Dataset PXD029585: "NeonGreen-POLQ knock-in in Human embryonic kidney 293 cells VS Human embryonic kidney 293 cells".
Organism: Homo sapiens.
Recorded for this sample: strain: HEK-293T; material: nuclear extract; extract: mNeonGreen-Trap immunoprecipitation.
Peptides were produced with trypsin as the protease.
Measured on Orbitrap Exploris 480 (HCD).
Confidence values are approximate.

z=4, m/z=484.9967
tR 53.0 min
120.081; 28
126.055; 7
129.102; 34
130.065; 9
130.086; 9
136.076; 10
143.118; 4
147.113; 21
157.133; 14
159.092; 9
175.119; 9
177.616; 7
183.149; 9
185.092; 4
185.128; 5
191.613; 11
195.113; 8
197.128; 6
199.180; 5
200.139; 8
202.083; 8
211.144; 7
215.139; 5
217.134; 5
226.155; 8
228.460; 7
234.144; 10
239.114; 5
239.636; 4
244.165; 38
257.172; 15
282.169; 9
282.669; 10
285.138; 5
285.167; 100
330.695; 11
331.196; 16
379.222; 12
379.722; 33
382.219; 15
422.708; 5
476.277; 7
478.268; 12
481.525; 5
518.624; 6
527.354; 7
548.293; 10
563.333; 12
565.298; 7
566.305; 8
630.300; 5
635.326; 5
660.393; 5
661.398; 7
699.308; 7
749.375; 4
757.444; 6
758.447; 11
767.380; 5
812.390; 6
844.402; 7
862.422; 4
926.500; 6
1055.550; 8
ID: ALGSHHTASPWNLSPFSK
Confidence: fairly high
Mods: none
Monoisotopic mass: 1935.9591 Da
Mass error: -0.7 ppm
Intensity explained: 25%
Bond coverage: 7 of 17
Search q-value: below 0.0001
From protein: Trans-acting T-cell-specific transcription factor GATA-3 (GATA3, P23771)
Organism: Homo sapiens
Marked peaks: y1 (147.11) | y2 (234.14) | y4 (478.27) | y4++ (239.64) | y5 (565.30) | b2 (185.13) | b9 (862.42) | b12++ (630.30) | y1-H2O (129.10) | y1-NH3 (130.09) | b9-H2O (844.40) | b9-H2O++ (422.71) | a2 (157.13) | imm. F (120.08) | imm. W (159.09)
Apparently also in the isolation window: RGAPPSSNIEDFHGLLPK/4 at m/z 484.51, with y2 (244.17) | b3 (285.17) | b4 (382.22) | y5 (527.35) | b6 (566.31) | b8 (767.38) | y9 (1055.55)